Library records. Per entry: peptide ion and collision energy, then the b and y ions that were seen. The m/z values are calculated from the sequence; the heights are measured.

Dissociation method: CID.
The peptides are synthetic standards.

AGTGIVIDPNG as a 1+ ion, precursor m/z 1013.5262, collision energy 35
287.135 2.00 <y(3)+>; 400.219 4.00 <b(5)+>; 402.162 5.00 <y(4)+>; 499.287 15.00 <b(6)+>; 515.246 7.00 <y(5)+>; 612.372 18.01 <b(7)+>; 614.314 20.00 <y(6)+>; 727.398 100.00 <y(7)+>; 784.420 2.00 <y(8)+>; 824.451 1.00 <b(9)+>
885.468 4.00 <y(9)+>; 938.494 10.00 <b(10)+>

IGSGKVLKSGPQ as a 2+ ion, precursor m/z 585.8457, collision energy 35
244.129 35.30 <y(2)+>; 258.145 5.88 <b(3)+>; 301.151 5.88 <y(3)+>; 315.166 2.94 <b(4)+>; 388.183 11.77 <y(4)+>; 392.258 2.94 <b(8)++>; 428.766 19.12 <y(8)++>; 435.774 8.83 <b(9)++>; 443.261 23.54 <b(5)+>; 457.277 26.46 <y(9)++>
464.285 19.12 <b(10)++>; 500.793 63.23 <y(10)++>; 512.811 39.70 <b(11)++>; 516.278 45.58 <y(5)+>; 529.304 75.00 <y(11)++>; 542.330 80.86 <b(6)+>; 629.362 70.61 <y(6)+>; 655.414 50.00 <b(7)+>; 728.430 100.00 <y(7)+>; 783.509 17.65 <b(8)+>
856.525 8.83 <y(8)+>; 870.541 8.83 <b(9)+>; 913.547 11.77 <y(9)+>; 927.562 19.12 <b(10)+>; 1024.615 7.35 <b(11)+>; 1057.600 1.47 <y(11)+>

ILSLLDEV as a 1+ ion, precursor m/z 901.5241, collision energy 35
314.207 5.00 <b(3)+>; 362.156 2.00 <y(3)+>; 427.292 18.01 <b(4)+>; 475.240 6.00 <y(4)+>; 540.376 43.99 <b(5)+>; 588.324 11.00 <y(5)+>; 655.403 40.99 <b(6)+>; 675.356 30.00 <y(6)+>; 784.445 100.00 <b(7)+>; 788.440 9.00 <y(7)+>

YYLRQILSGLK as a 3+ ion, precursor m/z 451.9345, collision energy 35
317.218 1.00 <y(3)+>; 327.134 10.00 <b(2)+>; 362.692 1.00 <b(5)++>; 404.250 10.00 <y(4)+>; 419.235 6.00 <b(6)++>; 440.218 1.00 <b(3)+>; 457.793 4.00 <y(8)++>; 475.777 3.00 <b(7)++>; 514.335 100.00 <y(9)++>; 517.334 12.00 <y(5)+>
519.293 1.00 <b(8)++>; 596.319 14.00 <b(4)+>; 630.419 2.00 <y(6)+>; 724.378 2.00 <b(5)+>; 837.462 2.00 <b(6)+>

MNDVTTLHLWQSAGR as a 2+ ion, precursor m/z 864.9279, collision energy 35
303.178 2.00 <y(3)+>; 361.118 10.00 <b(3)+>; 390.210 9.00 <y(4)+>; 460.186 3.00 <b(4)+>; 477.749 4.00 <y(8)++>; 518.268 13.00 <y(5)+>; 534.291 2.00 <y(9)++>; 561.234 2.00 <b(5)+>; 584.815 2.00 <y(10)++>; 635.339 12.00 <y(11)++>
662.281 2.00 <b(6)+>; 684.873 25.00 <y(12)++>; 704.347 52.98 <y(6)+>; 713.843 1.00 <b(12)++>; 742.386 14.00 <y(13)++>; 775.365 4.00 <b(7)+>; 799.408 9.00 <y(14)++>; 817.432 45.00 <y(7)+>; 912.424 18.01 <b(8)+>; 954.490 100.00 <y(8)+>
1025.508 27.00 <b(9)+>; 1067.574 26.00 <y(9)+>; 1168.622 26.00 <y(10)+>; 1211.588 10.00 <b(10)+>; 1269.670 35.01 <y(11)+>; 1339.646 9.00 <b(11)+>; 1368.738 2.00 <y(12)+>; 1426.678 2.00 <b(12)+>; 1483.765 2.00 <y(13)+>; 1497.715 2.00 <b(13)+>
1554.737 2.00 <b(14)+>